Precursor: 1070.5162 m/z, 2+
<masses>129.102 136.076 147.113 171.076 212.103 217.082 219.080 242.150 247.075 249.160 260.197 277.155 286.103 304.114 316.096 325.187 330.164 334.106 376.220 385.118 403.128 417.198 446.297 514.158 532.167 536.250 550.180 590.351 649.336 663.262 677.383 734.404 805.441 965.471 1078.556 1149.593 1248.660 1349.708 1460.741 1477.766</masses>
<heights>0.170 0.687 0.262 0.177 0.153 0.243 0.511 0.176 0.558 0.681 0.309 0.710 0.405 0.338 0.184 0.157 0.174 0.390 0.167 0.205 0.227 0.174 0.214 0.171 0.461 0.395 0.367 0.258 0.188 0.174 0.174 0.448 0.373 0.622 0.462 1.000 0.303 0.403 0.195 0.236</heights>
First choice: DMSSEIQTVALC[Carbamidomethyl]AGSGSSVLK (prob. 0.99)
Calculated monoisotopic mass: 2139.0188 Da | Error: -0.4 ppm | Explained intensity: 73% | Bond coverage: 16 of 20 | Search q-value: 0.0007 | Neutral mass: 2139.018 Da | Residues the ladder does not order: D1-M2, S4-E5, G16-S17, S18-V19
Peak labels: 1149.593 y12+; 965.471 y10+; 247.075 b2+; 219.080 a2+; 1078.556 y11+; 532.167 b5-H2O+; 734.404 y8+; 286.103 internal-SSE-H2O; 1349.708 y14+; 334.106 b3+; 805.441 y9+; 550.180 b5+; 304.114 internal-SSE; 260.197 y2+; 1248.660 y13+; 147.113 y1+; 590.351 y6+; 217.082 internal-SE; 1477.766 y15+; 403.128 b4-H2O+; 446.297 y4+; 1460.741 y15-NH3+; 316.096 b3-H2O+; 242.150 internal-IQ; 330.164 internal-SEI; 663.262 b6+; 417.198 internal-SSEI; 677.383 y7+; 129.102 y1-H2O+

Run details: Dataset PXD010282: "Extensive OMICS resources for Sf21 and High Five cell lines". Organisms in this study: Spodoptera frugiperda and Trichoplusia ni. Recorded for this sample: strain: Sf21; material: cells; extract: tryptic peptides, high pH reversed-phase prefractionated; method: MaxQuant Andromeda peak list, HCD FTMS. The digesting enzyme was trypsin. Multiply charged fragments may be listed at their singly charged m/z, since the data were charge-deconvoluted.